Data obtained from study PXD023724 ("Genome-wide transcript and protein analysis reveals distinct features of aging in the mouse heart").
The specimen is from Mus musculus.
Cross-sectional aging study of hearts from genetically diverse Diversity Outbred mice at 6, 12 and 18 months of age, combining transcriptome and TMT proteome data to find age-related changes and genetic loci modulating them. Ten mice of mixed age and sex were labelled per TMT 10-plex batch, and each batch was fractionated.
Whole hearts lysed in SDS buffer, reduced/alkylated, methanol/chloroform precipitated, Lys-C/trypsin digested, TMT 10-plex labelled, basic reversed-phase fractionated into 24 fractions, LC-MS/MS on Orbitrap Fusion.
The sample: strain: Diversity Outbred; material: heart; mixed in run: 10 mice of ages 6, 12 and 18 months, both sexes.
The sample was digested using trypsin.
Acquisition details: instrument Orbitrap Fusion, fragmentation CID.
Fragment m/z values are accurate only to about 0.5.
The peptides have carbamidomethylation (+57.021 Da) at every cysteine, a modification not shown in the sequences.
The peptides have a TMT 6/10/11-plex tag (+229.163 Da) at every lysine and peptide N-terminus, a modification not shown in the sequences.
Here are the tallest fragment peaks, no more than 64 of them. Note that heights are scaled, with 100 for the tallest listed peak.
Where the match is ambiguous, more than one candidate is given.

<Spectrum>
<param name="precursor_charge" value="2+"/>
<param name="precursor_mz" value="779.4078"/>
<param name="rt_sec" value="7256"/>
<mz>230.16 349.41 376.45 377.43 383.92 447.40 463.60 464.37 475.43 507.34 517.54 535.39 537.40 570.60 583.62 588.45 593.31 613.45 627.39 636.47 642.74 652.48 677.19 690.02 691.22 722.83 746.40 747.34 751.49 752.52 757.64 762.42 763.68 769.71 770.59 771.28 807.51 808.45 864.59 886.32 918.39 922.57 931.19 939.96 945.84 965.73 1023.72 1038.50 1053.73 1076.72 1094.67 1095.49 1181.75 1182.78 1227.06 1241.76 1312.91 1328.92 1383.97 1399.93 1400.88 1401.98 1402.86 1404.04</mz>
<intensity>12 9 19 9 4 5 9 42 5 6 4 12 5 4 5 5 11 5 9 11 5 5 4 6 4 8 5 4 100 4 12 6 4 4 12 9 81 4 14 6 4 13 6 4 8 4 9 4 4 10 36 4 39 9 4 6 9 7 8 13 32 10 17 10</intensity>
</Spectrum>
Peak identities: 751.49 b5 | 807.51 y7 | 464.37 y4 or b2 | 1181.75 y11 | 1094.67 y10 | 864.59 b6 | 922.57 y8 | 770.59 precursor-H2O++ | 535.39 b3 | 593.31 y5 | 636.47 b4 | 1076.72 b8-H2O or y10-H2O | 771.28 precursor-NH3++ | 349.41 a1 | 1182.78 y11 iso1 | 1312.91 b10 | 1023.72 y9 | 1241.76 b9 | 507.34 a3 | 752.52 b5 iso1 | 517.54 b3-H2O | 1095.49 y10 iso1 | 965.73 b7 | 808.45 y7 iso1
Suggested sequence: FSATDLTEFAAR
ID confidence: almost certain, 99%
Modified residues: only the fixed ones
Elemental formula: C67[13C]4H109N16[15N]O22
Theoretical neutral mass: 1556.8038 Da
Bond coverage: 9 of 11
Protein: 3-ketoacyl-CoA thiolase, mitochondrial (Acaa2, Q8BWT1)
Organism: Mus musculus
Observed mass: 1556.801 Da
Termini: one end was not made by the enzyme